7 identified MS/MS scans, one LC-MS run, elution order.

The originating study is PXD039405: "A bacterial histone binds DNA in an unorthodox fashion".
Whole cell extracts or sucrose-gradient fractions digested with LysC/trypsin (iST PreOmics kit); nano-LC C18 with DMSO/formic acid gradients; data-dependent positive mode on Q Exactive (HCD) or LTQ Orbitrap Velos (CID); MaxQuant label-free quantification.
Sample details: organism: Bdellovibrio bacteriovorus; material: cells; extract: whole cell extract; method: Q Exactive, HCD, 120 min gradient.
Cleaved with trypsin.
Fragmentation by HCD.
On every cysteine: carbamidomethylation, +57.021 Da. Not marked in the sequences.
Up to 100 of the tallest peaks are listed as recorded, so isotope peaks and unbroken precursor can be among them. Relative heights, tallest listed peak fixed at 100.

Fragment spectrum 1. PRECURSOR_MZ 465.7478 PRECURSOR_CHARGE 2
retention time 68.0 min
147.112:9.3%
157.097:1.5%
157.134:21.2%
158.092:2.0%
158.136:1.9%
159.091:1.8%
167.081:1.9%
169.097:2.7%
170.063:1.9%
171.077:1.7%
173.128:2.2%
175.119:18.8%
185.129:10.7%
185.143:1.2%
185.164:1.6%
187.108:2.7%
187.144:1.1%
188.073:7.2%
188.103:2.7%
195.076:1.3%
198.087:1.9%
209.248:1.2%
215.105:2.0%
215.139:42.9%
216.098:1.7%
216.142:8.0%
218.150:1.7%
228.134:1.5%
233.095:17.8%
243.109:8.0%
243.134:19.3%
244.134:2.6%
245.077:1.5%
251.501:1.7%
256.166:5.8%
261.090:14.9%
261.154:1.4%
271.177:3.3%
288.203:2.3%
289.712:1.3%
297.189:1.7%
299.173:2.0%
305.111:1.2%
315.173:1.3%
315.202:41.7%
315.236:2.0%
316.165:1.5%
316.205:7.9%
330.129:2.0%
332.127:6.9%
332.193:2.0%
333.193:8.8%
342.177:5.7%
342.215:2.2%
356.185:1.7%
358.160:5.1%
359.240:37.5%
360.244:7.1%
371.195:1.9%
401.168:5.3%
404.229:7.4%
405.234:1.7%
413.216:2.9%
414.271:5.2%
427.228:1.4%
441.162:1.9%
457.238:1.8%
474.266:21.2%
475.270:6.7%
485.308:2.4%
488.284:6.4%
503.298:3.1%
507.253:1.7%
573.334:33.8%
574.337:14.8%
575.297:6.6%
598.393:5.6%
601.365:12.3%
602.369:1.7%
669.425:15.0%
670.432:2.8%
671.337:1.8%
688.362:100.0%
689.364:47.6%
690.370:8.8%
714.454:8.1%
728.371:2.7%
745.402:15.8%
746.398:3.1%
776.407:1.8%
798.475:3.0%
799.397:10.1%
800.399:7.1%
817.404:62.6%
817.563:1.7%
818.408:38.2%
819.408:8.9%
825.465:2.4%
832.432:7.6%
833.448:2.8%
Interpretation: IEDVDALR (near certain, 99%)
Explained peaks: 688.362 y6 | 817.404 y7 | 689.364 y6 M+1 | 215.139 a2 | 818.408 y7 M+1 | 359.240 y3 | 573.334 y5 | 157.134 internal-AL-CO | 474.266 y4 | 243.134 b2 | 175.119 y1 | 574.337 y5 M+1 | 185.129 internal-AL | 799.397 y7-H2O | 819.408 y7 M+2 | 690.370 y6 M+2 | 216.142 a2 M+1 | 360.244 y3 M+1 | 800.399 y7-H2O M+1 | 475.270 y4 M+1 | 401.168 internal-DVDA | 358.160 b3 | 271.177 y2-NH3 | 187.108 internal-DV-CO | 288.203 y2 | 342.215 y3-NH3 | 158.092 y1-NH3 | 330.129 internal-DVD | 215.105 internal-DV | 158.136 internal-AL-CO M+1 | 457.238 parent-NH3++ | 671.337 y6-NH3 | 245.077 internal-ED
Probable second peptide in the scan: MEALAVPAK, charge 2, m/z 465.26; its peaks: 147.112 y1 | 218.150 y2 | 261.090 b2 | 315.202 y3 | 332.127 b3 | 414.271 y4 | 485.308 y5 | 598.393 y6 | 669.425 y7 | 798.475 y8

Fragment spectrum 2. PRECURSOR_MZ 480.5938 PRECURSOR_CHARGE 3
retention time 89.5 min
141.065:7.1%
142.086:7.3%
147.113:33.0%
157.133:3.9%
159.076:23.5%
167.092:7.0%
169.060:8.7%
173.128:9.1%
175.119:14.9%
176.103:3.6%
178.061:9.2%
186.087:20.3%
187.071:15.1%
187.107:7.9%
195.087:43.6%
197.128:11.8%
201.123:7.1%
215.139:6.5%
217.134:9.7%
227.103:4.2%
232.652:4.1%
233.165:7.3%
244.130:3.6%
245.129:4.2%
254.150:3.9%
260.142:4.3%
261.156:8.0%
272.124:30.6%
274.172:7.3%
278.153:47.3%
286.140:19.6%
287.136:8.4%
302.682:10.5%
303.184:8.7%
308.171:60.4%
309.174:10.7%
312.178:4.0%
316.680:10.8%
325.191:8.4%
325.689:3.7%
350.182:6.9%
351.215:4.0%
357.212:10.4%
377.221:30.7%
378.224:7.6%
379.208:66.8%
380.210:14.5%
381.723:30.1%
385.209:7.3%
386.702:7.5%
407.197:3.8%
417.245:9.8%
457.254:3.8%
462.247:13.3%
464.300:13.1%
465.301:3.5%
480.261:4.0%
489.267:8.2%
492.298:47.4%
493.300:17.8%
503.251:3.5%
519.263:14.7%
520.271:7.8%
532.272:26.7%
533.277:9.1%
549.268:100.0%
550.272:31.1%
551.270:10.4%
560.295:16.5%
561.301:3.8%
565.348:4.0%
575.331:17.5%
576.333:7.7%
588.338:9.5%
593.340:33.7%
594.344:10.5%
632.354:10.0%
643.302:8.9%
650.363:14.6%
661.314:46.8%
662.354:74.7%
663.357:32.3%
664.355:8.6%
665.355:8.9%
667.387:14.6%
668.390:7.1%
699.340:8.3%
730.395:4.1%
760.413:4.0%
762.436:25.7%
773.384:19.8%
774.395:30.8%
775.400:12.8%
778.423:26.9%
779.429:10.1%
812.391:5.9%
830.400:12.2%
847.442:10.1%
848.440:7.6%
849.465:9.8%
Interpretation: GHLALTGQLGDVMK (near certain, 99%)
Explained peaks: 549.268 y5 | 662.354 y6 | 379.208 b4 | 308.171 b3 | 278.153 y2 | 195.087 b2 | 593.340 b6 | 147.113 y1 | 663.357 y6 M+1 | 550.272 y5 M+1 | 377.221 y3 | 272.124 internal-GDV | 778.423 b8 | 159.076 internal-TG | 186.087 internal-GQ | 773.384 y7-NH3 | 286.140 internal-LGD | 575.331 b6-H2O | 650.363 b7 | 380.210 b4 M+1 | 830.400 y8-NH3 | 197.128 internal-LT-H2O | 316.680 b7-H2O++ | 309.174 b3 M+1 | 594.344 b6 M+1 | 847.442 y8 | 779.429 b8 M+1 | 632.354 b7-H2O | 664.355 y6 M+2 | 287.136 internal-TGQ | 576.333 b6-H2O M+1 | 378.224 y3 M+1 | 848.440 y8 M+1 | 386.702 y7-H2O++ | 385.209 internal-LGDV | 141.065 internal-TG-H2O | 167.092 a2 | 215.139 internal-LT | 260.142 y2-H2O | 565.348 a6 | 351.215 a4 | 760.413 b8-H2O

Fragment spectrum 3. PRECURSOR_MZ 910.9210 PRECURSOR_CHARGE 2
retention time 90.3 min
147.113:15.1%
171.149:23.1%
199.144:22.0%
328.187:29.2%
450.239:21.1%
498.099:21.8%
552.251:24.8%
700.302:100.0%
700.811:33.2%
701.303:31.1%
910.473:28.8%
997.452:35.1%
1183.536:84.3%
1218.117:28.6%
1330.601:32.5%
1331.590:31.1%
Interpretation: VVEYFGEGTSSISCTGK (very likely, 90%)
Explained peaks: 1183.536 y12 | 997.452 y10 | 1330.601 y13 | 328.187 b3 | 552.251 y5 | 171.149 a2 | 199.144 b2 | 147.113 y1

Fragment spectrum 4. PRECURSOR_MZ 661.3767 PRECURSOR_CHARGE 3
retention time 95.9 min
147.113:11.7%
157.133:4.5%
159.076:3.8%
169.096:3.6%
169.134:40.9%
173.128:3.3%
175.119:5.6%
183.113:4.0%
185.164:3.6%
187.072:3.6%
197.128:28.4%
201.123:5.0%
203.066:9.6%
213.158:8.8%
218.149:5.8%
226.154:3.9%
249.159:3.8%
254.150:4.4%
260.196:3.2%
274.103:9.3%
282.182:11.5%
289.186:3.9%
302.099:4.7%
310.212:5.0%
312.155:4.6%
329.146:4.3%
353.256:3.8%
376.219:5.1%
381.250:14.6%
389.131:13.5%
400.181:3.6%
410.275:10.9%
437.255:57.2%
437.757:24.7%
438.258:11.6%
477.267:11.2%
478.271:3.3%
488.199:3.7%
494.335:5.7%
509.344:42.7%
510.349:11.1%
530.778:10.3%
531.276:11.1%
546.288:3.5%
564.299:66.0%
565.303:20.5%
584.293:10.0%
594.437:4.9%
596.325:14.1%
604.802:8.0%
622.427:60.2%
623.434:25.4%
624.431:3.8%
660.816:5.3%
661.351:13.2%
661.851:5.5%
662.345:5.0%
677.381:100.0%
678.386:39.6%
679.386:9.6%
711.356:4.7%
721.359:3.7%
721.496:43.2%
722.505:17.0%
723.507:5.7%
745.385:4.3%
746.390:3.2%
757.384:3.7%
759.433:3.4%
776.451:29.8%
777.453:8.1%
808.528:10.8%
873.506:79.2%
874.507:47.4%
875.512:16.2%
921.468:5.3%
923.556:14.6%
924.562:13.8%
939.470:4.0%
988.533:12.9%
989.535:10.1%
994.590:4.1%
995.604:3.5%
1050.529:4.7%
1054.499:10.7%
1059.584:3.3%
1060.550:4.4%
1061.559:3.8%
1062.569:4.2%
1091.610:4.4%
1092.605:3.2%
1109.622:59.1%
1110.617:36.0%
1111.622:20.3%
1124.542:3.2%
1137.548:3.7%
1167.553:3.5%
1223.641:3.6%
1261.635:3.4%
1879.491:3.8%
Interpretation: KPALVIVSDADPVISTSAAK (near certain, 99%)
Explained peaks: 677.381 y7 | 873.506 y9 | 564.299 y6 | 622.427 b6 | 1109.622 b11 | 437.255 y9++ | 874.507 y9 M+1 | 721.496 b7 | 509.344 b5 | 678.386 y7 M+1 | 1110.617 b11 M+1 | 776.451 y8 | 197.128 b4-NH3++ | 623.434 b6 M+1 | 437.757 y9++ M+1 | 565.303 y6 M+1 | 1111.622 b11 M+2 | 722.505 b7 M+1 | 875.512 y9 M+2 | 381.250 internal-PALV | 923.556 b9 | 924.562 b9 M+1 | 389.131 internal-SDAD | 988.533 y10 | 147.113 y1 | 438.258 y9++ M+2 | 282.182 internal-PAL | 477.267 y5 | 510.349 b5 M+1 | 410.275 b4 | 808.528 b8 | 989.535 y10 M+1 | 203.066 internal-SD | 679.386 y7 M+2 | 274.103 internal-SDA | 213.158 internal-LV | 777.453 y8 M+1 | 218.149 y2 | 494.335 internal-PALVI | 723.507 b7 M+2 | 376.219 y4 | 310.212 internal-PVI | 201.123 y2-NH3 | 594.437 a6 | 302.099 internal-DAD | 312.155 internal-DPV | 1091.610 b11-H2O | 994.590 b10 | 226.154 b2 | 289.186 y3 | 159.076 internal-SA | 187.072 internal-DA | 169.096 internal-PA | 185.164 internal-LV-CO | 546.288 y6-H2O | 1261.635 y13 | 478.271 y5 M+1 | 1092.605 b11-H2O M+1

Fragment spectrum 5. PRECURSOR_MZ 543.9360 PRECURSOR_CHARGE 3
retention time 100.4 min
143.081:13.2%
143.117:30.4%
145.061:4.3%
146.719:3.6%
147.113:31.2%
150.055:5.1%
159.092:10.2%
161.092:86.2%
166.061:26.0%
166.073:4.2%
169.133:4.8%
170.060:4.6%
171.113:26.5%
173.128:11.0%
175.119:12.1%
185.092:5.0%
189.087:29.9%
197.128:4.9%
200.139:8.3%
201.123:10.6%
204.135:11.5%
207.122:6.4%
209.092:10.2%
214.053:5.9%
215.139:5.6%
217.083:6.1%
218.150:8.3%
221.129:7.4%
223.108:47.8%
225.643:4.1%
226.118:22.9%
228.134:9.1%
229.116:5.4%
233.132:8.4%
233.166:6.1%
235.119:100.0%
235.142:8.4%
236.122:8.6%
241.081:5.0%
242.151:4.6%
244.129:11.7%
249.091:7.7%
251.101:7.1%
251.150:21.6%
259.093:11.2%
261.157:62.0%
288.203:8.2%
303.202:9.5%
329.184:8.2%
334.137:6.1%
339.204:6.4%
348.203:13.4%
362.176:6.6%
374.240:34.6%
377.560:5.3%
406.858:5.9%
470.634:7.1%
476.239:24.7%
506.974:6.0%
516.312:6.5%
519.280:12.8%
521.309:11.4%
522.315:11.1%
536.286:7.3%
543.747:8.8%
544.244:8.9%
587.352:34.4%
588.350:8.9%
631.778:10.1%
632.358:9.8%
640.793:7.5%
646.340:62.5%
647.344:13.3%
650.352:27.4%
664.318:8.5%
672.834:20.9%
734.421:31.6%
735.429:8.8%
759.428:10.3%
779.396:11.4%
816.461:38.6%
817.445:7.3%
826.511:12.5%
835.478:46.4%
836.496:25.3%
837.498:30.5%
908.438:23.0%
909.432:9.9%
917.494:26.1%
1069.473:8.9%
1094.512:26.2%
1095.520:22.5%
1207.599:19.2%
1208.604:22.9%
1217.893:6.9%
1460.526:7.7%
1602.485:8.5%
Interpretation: TSPHLWEEEFLNK (near certain, 99%)
Explained peaks: 161.092 a2 | 261.157 y2 | 374.240 y3 | 147.113 y1 | 189.087 b2 | 650.352 y5 | 1094.512 y8 | 908.438 y7 | 1208.604 y9 M+1 | 1095.520 y8 M+1 | 672.834 y10++ | 1207.599 y9 | 348.203 internal-PHL | 244.129 y2-NH3 | 779.396 y6 | 521.309 y4 | 159.092 imm. W | 664.318 y10-NH3++ | 536.286 b5

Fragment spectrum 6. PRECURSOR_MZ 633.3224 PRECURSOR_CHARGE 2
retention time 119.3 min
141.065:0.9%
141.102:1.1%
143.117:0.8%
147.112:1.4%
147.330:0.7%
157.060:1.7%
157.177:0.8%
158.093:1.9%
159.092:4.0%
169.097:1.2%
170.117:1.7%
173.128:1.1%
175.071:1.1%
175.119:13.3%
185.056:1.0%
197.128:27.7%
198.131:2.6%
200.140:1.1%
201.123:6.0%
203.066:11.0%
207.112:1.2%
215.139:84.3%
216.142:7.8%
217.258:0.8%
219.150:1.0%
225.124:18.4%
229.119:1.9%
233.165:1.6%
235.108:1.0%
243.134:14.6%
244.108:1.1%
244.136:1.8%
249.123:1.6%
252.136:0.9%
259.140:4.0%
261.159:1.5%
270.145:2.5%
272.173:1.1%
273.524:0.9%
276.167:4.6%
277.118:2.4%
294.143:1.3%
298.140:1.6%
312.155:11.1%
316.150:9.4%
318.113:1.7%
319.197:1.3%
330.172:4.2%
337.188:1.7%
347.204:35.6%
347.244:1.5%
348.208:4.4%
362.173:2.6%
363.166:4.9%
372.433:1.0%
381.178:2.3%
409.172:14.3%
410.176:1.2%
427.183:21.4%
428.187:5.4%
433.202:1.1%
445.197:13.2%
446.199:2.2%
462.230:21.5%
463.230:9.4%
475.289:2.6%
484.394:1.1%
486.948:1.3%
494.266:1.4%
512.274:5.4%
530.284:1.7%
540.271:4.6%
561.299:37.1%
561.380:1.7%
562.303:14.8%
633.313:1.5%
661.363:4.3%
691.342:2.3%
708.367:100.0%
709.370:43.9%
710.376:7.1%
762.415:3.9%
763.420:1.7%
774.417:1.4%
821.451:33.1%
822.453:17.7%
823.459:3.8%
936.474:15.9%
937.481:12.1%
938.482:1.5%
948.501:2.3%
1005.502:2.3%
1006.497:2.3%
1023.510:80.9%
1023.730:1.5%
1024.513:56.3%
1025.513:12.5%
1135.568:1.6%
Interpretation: EISDIFVDATR (near certain, 99%)
Explained peaks: 708.367 y6 | 215.139 a2 | 1023.510 y9 | 1024.513 y9 M+1 | 709.370 y6 M+1 | 561.299 y5 | 347.204 y3 | 821.451 y7 | 462.230 y4 | 427.183 b4-H2O | 225.124 b2-H2O | 822.453 y7 M+1 | 936.474 y8 | 562.303 y5 M+1 | 243.134 b2 | 175.119 y1 | 445.197 b4 | 1025.513 y9 M+2 | 937.481 y8 M+1 | 312.155 b3-H2O | 203.066 internal-SD | 316.150 internal-ISD | 463.230 y4 M+1 | 216.142 a2 M+1 | 710.376 y6 M+2 | 201.123 internal-IS | 428.187 b4-H2O M+1 | 540.271 b5-H2O | 276.167 y2 | 348.208 y3 M+1 | 259.140 y2-NH3 | 823.459 y7 M+2 | 362.173 internal-FVD | 1005.502 y9-H2O | 691.342 y6-NH3 | 1006.497 y9-H2O M+1 | 446.199 b4 M+1 | 158.093 y1-NH3 | 229.119 internal-DI | 244.136 b2 M+1 | 233.165 internal-IF-CO | 298.140 internal-ISD-H2O | 261.159 internal-IF | 938.482 y8 M+2 | 173.128 internal-IS-CO | 175.071 internal-SD-CO | 185.056 internal-SD-H2O

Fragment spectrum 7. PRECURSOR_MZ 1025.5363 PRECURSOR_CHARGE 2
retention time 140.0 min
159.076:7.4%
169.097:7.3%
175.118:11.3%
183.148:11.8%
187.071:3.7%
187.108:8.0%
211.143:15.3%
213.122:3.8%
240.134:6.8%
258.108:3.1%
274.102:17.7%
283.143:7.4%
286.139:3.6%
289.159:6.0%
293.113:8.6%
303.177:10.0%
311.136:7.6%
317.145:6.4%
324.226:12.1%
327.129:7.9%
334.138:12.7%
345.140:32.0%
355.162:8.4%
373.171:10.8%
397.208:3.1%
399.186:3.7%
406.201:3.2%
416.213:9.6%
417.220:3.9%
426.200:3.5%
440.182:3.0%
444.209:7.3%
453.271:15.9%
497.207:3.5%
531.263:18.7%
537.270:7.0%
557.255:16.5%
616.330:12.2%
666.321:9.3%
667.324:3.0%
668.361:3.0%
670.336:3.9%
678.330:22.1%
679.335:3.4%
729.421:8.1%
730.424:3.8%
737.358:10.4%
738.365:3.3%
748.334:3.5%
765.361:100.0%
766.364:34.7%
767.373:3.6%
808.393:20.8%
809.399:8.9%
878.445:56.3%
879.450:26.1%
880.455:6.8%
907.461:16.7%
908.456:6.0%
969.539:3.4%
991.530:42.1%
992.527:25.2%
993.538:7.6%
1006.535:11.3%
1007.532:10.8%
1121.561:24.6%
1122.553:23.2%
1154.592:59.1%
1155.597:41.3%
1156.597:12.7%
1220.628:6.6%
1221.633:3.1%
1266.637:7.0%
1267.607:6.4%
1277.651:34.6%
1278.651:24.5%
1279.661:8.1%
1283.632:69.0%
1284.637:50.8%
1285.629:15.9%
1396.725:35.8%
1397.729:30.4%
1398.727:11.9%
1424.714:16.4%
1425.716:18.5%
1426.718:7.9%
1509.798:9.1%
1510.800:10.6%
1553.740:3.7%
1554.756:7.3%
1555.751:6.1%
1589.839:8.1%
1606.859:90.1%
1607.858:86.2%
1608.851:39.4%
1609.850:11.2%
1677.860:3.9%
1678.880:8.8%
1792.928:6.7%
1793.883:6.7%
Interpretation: VSADAPLLEYLISFNQNR (near certain, 99%)
Explained peaks: 765.361 y6 | 1606.859 y13 | 1607.858 y13 M+1 | 1283.632 y10 | 1154.592 y9 | 878.445 y7 | 1284.637 y10 M+1 | 991.530 y8 | 1155.597 y9 M+1 | 1608.851 y13 M+2 | 1396.725 y11 | 766.364 y6 M+1 | 345.140 internal-SADA | 1397.729 y11 M+1 | 879.450 y7 M+1 | 992.527 y8 M+1 | 678.330 y5 | 531.263 y4 | 274.102 internal-SAD | 453.271 internal-PLLE | 211.143 internal-PL | 1156.597 y9 M+2 | 616.330 internal-PLLEY | 324.226 internal-PLL | 1398.727 y11 M+2 | 183.148 internal-PL-CO | 175.118 y1 | 1609.850 y13 M+3 | 373.171 b4 | 1510.800 y12 M+1 | 416.213 a5 | 1509.798 y12 | 293.113 internal-EY | 355.162 b4-H2O | 729.421 internal-PLLEYL | 1589.839 y13-NH3 | 187.108 b2 | 993.538 y8 M+2 | 159.076 internal-SA | 444.209 b5 | 169.097 b2-H2O | 880.455 y7 M+2 | 240.134 b3-H2O | 1792.928 y15 | 289.159 y2 | 417.220 a5 M+1 | 730.424 internal-PLLEYL M+1 | 767.373 y6 M+2 | 748.334 y6-NH3 | 426.200 b5-H2O | 679.335 y5 M+1 | 258.108 internal-ADA | 397.208 internal-DAPL
Probable second peptide in the scan: ADFYEFGVDVVAASFEQR, charge 2, m/z 1025.48; its peaks: 187.071 b2 | 303.177 y2 | 334.138 b3 | 666.321 y5 | 737.358 y6 | 808.393 y7 | 907.461 y8 | 1006.535 y9 | 1121.561 y10 | 1220.628 y11 | 1277.651 y12 | 1424.714 y13